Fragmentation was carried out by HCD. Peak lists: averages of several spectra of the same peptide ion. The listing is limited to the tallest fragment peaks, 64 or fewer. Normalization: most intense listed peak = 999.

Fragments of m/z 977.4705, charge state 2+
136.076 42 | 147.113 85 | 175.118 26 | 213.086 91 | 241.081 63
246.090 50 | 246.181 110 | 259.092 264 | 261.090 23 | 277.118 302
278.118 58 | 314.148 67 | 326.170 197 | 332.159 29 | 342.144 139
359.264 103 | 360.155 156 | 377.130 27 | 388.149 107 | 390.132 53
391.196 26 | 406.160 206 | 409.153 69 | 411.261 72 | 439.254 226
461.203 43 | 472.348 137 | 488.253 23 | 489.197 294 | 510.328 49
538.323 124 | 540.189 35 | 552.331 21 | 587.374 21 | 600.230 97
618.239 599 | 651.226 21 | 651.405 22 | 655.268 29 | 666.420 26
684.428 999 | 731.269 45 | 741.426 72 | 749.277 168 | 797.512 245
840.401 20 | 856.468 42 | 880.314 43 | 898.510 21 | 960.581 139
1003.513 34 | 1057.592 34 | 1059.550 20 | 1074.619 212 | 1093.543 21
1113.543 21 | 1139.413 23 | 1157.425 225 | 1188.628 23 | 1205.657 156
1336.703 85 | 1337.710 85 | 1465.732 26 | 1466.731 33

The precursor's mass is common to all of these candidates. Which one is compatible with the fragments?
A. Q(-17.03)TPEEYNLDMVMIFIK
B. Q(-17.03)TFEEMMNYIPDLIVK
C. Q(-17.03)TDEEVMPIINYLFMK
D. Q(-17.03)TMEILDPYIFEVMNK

B: Q(-17.03)TFEEMMNYIPDLIVK. Per candidate, the matched b and y ions number 4 for A, 19 for B, 3 for C and 2 for D.

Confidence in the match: confident
Interpreted peaks: 136.076 -> Y immonium; 147.113 -> y1; 213.086 -> b2; 241.081 -> int. EE-H2O; 246.090 -> int. MN; 246.181 -> y2; 259.092 -> int. EE; 261.090 -> int. EM; 277.118 -> int. FE; 278.118 -> int. NY; 326.170 -> int. IPD; 332.159 -> a3; 342.144 -> b3-H2O; 359.264 -> y3; 360.155 -> b3; 377.130 -> int. MMN; 388.149 -> int. FEE-H2O; 390.132 -> int. EEM; 391.196 -> int. NYI; 406.160 -> int. FEE; 409.153 -> int. MNY; 439.254 -> int. IPDL; 461.203 -> a4; 472.348 -> y4; 488.253 -> int. NYIP; 489.197 -> b4; 538.323 -> int. PDLIV; 540.189 -> int. MMNY; 587.374 -> y5; 600.230 -> b5-H2O; 618.239 -> b5; 666.420 -> y6-H2O; 684.428 -> y6; 731.269 -> b6-H2O; 749.277 -> b6; 797.512 -> y7; 880.314 -> b7; 960.581 -> y8; 1057.592 -> y9-NH3; 1074.619 -> y9; 1139.413 -> b9-H2O; 1157.425 -> b9; 1188.628 -> y10-NH3; 1205.657 -> y10; 1336.703 -> y11; 1337.710 -> y11 13C; 1465.732 -> y12; 1466.731 -> y12 13C